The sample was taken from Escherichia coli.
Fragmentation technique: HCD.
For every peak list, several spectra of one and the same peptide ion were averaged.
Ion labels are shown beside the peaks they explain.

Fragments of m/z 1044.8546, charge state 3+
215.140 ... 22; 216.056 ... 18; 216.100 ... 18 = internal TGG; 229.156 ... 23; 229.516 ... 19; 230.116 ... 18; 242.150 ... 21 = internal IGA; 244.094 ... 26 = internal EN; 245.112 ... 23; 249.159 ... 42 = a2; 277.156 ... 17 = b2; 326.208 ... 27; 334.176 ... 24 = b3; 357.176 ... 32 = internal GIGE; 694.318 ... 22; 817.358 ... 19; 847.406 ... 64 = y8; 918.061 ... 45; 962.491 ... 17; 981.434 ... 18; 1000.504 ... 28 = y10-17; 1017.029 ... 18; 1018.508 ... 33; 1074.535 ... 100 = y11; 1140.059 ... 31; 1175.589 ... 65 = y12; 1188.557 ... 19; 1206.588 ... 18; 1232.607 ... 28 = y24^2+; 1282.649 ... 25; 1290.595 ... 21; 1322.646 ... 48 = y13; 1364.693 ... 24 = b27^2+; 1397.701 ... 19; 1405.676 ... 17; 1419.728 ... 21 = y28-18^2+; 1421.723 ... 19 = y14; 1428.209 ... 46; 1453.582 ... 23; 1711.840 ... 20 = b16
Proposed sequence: YIGAYTALMDGR[Deamidated]LDAVVFTGGIGENAAMVR - 90%
Modifications: citrullination on R12 | Molecular formula: C138H218N36O43S2 | Calculated monoisotopic mass: 3131.5420 Da | Bonds covered: 9 of 29 | Protein: Acetate kinase (ackA, P0A6A3) | Position in protein: 313-342